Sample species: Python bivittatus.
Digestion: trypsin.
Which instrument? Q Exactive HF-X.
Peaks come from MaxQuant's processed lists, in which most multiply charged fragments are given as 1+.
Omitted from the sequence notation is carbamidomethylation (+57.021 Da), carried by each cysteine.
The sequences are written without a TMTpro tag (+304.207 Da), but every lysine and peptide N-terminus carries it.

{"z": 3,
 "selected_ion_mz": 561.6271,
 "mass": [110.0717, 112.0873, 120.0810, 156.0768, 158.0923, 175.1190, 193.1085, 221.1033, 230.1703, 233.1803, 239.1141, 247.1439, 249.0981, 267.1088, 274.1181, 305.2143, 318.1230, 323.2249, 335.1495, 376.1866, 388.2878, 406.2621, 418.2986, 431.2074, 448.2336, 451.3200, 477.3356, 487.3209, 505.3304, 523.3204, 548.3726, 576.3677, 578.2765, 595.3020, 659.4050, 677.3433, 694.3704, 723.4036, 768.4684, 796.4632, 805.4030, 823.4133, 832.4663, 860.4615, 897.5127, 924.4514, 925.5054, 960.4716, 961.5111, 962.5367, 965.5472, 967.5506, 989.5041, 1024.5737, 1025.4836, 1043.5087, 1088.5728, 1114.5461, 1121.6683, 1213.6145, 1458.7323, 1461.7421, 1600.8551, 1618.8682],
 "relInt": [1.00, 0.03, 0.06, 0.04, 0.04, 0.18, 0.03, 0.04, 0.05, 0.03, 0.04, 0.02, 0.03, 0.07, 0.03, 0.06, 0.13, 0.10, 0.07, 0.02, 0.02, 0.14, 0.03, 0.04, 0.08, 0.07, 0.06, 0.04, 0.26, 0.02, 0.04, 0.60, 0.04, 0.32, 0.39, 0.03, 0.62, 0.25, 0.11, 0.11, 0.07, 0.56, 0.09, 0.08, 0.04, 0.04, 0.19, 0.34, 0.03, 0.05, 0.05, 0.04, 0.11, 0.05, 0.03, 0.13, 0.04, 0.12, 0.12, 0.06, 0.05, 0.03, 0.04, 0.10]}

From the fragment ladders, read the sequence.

The precursor's neutral mass is 1681.859 Da, given m/z 561.6271 and charge 3+.

y series read C-terminus first; origin at water plus a proton (19.018):
y1 175.1190: +156.1012 = R
y2 335.1495: +160.0305 = C(+57.02)
y3 448.2336: +113.0841 = L/I
y4 595.3020: +147.0684 = F
y5 694.3704: +99.0684 = V
y6 823.4133: +129.0429 = E
y7 960.4716: +137.0583 = H
Interval from the last y ion to the full peptide (MH+): 722.40 = unidentified residues

b series, read from the N-terminus, beginning at a proton (1.007):
b1 406.2621: +405.2548 = T with the terminal +304.21
b2 505.3304: +99.0683 = V
b3 576.3677: +71.0373 = A
b4 723.4036: +147.0359 = M(+15.99)
b5 860.4615: +137.0579 = H
b6 989.5041: +129.0426 = E
b7 1088.5728: +99.0687 = V

We match the spectrum to TVAM(ox)HEVFLCR, calculated mass 1681.860 Da. The ladders do not distinguish L from I.

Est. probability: 0.99
Marked peaks: 110.07 = imm(H), 112.09 = imm(R-NH3), 120.08 = imm(F), 158.09 = y1-NH3, 175.12 = y1, 239.11 = internal HE-CO, 247.14 = internal VF, 249.10 = internal HE-H2O, 267.11 = internal HE, 305.21 = cleaved tag, 318.12 = y2-NH3, 335.15 = y2, 376.19 = internal EVF, 406.26 = b1, 431.21 = y3-NH3, 448.23 = y3, 477.34 = a2, 487.32 = b2-H2O, 505.33 = b2, 548.37 = a3, 576.37 = b3, 578.28 = y4-NH3, 595.30 = y4, 659.41 = b4-CH4SO, 677.34 = y5-NH3, 694.37 = y5, 723.40 = b4, 796.46 = b5-CH4SO, 805.40 = y6-H2O, 823.41 = y6, 832.47 = a5, 860.46 = b5, 925.51 = b6-CH4SO, 960.47 = y7, 961.51 = a6, 989.50 = b6, 1024.57 = b7-CH4SO, 1043.51 = y8-CH4SO, 1088.57 = b7, 1114.55 = y9-CH4SO, 1213.61 = y10-CH4SO